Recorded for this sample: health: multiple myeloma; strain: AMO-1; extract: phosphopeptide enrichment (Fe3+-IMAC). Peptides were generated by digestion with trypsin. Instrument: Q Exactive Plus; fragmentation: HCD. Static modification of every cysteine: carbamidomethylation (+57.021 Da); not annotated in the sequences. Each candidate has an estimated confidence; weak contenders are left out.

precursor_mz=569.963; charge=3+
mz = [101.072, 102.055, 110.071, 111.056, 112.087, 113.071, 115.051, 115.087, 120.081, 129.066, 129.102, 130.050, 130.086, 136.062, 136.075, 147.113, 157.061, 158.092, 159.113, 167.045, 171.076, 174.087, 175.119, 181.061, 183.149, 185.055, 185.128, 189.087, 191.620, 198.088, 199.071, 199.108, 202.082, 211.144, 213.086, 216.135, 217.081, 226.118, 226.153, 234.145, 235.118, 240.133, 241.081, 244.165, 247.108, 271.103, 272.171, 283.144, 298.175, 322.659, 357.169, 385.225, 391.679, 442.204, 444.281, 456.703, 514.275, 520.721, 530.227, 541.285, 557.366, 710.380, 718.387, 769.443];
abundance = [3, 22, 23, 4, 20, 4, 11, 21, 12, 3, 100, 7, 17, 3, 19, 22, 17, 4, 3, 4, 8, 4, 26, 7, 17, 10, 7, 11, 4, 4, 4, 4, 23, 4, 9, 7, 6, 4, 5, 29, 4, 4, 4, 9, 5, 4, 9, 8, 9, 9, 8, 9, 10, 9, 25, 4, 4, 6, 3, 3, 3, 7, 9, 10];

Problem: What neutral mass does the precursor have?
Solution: 1706.867 Da = 3 × (m/z − 1.00728).

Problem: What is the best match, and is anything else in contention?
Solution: SNSVKKS(ph)QPDLPISK
ID confidence: 0.90
Lower-ranked matches: SNS(ph)VKKSQPDLPISK, probability 0.10
The peaks do not settle the modification site.

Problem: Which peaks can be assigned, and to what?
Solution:
101.072,imm(Q)
129.102,y(1)-H2O
130.086,y(1)-NH3
147.113,y(1)
174.087,a(2)
185.055,b(2)-NH3
202.082,b(2)
216.135,y(2)-H2O
234.145,y(2)
271.103,b(3)-H2O
298.175,internal-PIS
385.225,y(7) 2+
444.281,y(4)
557.366,y(5)
710.380,y(12) 2+
769.443,y(7)

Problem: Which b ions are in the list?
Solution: b2.

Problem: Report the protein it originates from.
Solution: Lymphocyte-specific protein 1 (LSP1, P33241), residues 212 to 226.

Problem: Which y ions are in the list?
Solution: y1, y2, y4, y5, y7 and y12.

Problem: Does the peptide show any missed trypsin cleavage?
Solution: The missed-cleavage count is 2, with no cut after K5 and K6.